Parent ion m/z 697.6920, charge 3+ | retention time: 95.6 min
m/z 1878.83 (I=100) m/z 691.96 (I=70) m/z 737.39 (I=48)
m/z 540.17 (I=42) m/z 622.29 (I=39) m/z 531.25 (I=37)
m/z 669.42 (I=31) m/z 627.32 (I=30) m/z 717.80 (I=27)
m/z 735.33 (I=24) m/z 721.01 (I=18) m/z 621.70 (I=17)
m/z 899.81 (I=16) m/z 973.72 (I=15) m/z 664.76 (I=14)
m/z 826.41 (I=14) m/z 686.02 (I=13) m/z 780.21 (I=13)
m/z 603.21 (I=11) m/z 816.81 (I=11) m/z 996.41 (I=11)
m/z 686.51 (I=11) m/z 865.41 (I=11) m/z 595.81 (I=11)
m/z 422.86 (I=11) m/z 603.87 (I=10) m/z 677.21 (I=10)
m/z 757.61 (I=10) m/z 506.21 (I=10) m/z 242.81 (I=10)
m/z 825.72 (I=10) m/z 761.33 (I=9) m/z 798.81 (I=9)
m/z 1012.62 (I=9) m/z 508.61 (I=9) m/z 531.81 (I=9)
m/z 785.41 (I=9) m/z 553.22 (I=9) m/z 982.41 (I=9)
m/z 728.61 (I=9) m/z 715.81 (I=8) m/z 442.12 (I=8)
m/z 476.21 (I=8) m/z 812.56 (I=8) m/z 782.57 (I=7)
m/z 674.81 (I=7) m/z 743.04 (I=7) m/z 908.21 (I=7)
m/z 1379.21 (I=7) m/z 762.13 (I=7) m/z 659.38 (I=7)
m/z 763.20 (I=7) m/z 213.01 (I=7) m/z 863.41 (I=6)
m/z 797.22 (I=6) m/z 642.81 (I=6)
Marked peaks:
- 422.86: y(3)
- 622.29: y(5)
- 737.39: y(6)
- 540.17: y(9)^2
- 761.33: y(13)^2
- 1878.83: y(16)
- 627.32: y(16)^3
- 996.41: y(17)^2
- 664.76: y(17)^3
- 213.01: b(2)
- 442.12: b(4)
- 812.56: b(7)
- 1012.62: b(9)
- 621.70: b(11)^2
- 735.33: b(13)^2
- 908.21: b(16)^2
- 531.25: y(9)-H2O^2
- 595.81: y(10)-H2O^2
- 553.22: b(5)-NH3
- 865.41: b(8)-H2O
- 816.81: y(14)-NH3^2 or y(14)-H2O^2
- 825.72: y(14)^2 or b(15)-H2O^2
- 899.81: b(16)-H2O^2 or b(16)-NH3^2
- 691.96: precursor-H2O^3
Proposed sequence: VLNDKELAEQTIDKAFEK [99%]
Modified residues: none
Chemical formula: C92H151N23O32
Error: -16.9 ppm
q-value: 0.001
Source protein: Conserved uncharacterized protein (TOL2_C21810, K0NNK0)
Organism: Desulfobacula toluolica
Neutral mass: 2090.054 Da

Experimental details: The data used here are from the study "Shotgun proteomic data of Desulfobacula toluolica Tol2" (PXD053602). The sample is from Desulfobacula toluolica Tol2. The study compares proteomes of the sulfate-reducing bacterium Desulfobacula toluolica Tol2 grown on different organic substrates, as part of a comparative proteogenomic analysis of six Desulfobacteraceae members. Soluble proteins were analysed by gel-free shotgun proteomics for each substrate condition. Cell pellets lysed in urea/thiourea buffer, reduced, alkylated, trypsin digested in solution; 1 µg peptides separated by nanoLC (25 cm C18, 240-min gradient) and analysed on an amaZon speed ETD ion trap, positive mode, top-20 MS/MS. Conditions of this sample: strain: Tol2; material: cells. Digestion: trypsin. The data come from Bruker Daltonics amaZon series. Fragments were measured at unit resolution, so match them within 0.5 m/z.